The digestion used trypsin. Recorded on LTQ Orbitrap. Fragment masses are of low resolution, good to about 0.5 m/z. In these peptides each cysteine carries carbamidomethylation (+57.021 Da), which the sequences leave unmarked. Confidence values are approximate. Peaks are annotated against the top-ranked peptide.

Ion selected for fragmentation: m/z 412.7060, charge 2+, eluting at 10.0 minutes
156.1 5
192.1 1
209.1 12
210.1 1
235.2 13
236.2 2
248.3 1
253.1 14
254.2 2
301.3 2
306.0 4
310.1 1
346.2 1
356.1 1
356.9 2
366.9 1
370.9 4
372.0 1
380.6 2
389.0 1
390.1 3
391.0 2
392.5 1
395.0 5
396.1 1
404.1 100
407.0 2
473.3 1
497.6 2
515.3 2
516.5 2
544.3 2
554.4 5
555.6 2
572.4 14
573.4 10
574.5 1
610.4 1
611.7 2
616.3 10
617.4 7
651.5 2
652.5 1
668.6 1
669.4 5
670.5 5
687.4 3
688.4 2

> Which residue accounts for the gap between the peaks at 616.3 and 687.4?
The difference is 71.1, which corresponds to alanine (A), residue mass 71.0.

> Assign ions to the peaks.
156.1 → y1
253.1 → y2
616.3 → y5
687.4 → y6
209.1 → b2
572.4 → b5
235.2 → y2-H2O
554.4 → b5-H2O
404.1 → prec-H2O(2+)

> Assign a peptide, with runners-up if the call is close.
* HATYVPH (0.99)